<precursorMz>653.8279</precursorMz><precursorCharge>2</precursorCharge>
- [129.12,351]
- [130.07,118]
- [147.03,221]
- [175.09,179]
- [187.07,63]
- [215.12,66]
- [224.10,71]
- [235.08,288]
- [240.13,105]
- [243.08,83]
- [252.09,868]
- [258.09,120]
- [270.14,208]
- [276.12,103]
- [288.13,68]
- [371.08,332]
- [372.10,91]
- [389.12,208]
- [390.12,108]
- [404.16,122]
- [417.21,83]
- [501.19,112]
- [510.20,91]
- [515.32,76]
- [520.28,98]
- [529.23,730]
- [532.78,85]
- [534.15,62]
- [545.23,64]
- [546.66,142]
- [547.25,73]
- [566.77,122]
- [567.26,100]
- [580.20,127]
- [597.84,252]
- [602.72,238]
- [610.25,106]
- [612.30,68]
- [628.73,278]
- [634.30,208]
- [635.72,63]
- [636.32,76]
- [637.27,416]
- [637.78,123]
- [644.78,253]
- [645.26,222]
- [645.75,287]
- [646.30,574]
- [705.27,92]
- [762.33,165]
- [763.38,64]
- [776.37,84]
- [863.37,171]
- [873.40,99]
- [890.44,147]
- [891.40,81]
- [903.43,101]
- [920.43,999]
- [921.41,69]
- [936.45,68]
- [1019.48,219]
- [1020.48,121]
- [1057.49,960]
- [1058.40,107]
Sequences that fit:
1. EGTEASASKGLEK: 0.99
Chemical formula: C53H91N15O23 | Precursor mass error: +0.0 ppm | Share of listed intensity explained: 26% | Backbone bonds with an ion: 6 of 12 | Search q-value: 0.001 | Source protein: Signal peptide peptidase (HM13, Q8TCT9) | Location: 362-374 | Organism: Homo sapiens | Observed mass: 1305.641 Da
Fragment assignments:
- [129.12,351] = y1-H2O
- [130.07,118] = ?
- [147.03,221] = y1
- [175.09,179] = ?
- [187.07,63] = b2
- [215.12,66] = ?
- [224.10,71] = ?
- [235.08,288] = ?
- [240.13,105] = ?
- [243.08,83] = ?
- [252.09,868] = ?
- [258.09,120] = y2-H2O
- [270.14,208] = b3-H2O
- [276.12,103] = y2
- [288.13,68] = b3
- [371.08,332] = ?
- [372.10,91] = ?
- [389.12,208] = y3 or a4
- [390.12,108] = ?
- [404.16,122] = ?
- [417.21,83] = b4
- [501.19,112] = ?
- [510.20,91] = y10++
- [515.32,76] = ?
- [520.28,98] = ?
- [529.23,730] = ?
- [532.78,85] = ?
- [534.15,62] = ?
- [545.23,64] = ?
- [546.66,142] = ?
- [547.25,73] = a6
- [566.77,122] = ?
- [567.26,100] = ?
- [580.20,127] = ?
- [597.84,252] = ?
- [602.72,238] = ?
- [610.25,106] = ?
- [612.30,68] = ?
- [628.73,278] = ?
- [634.30,208] = ?
- [635.72,63] = ?
- [636.32,76] = ?
- [637.27,416] = ?
- [637.78,123] = ?
- [644.78,253] = precursor-H2O++
- [645.26,222] = ?
- [645.75,287] = ?
- [646.30,574] = b7
- [705.27,92] = a8
- [762.33,165] = ?
- [763.38,64] = ?
- [776.37,84] = ?
- [863.37,171] = ?
- [873.40,99] = y9-NH3
- [890.44,147] = y9
- [891.40,81] = y9 13C
- [903.43,101] = ?
- [920.43,999] = ?
- [921.41,69] = ?
- [936.45,68] = ?
- [1019.48,219] = y10
- [1020.48,121] = y10 13C
- [1057.49,960] = ?
- [1058.40,107] = ?

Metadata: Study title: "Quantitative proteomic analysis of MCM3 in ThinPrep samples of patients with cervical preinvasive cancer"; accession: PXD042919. The sample was sourced from Homo sapiens. Pilot clinical proteomics study testing whether proteins measured in residual ThinPrep cervical cytology samples (notably MCM3 and EVPL) can discriminate women with no lesion (NILM), ASC-US and low-grade lesion or worse (≥LSIL). These runs are the label-free DDA shotgun analyses of individual patient ThinPrep samples, measured in monthly batches on two Orbitrap instruments; targeted PRM was used for quantification. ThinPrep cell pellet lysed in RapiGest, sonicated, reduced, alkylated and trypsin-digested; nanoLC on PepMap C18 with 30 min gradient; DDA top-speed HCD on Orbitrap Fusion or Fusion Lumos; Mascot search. The sample: material: cervical cytology cells (ThinPrep liquid-based sample); method: Orbitrap Fusion Lumos, DDA. The proteins were cleaved with trypsin. The fragment scans are low resolution (about ±0.5 m/z).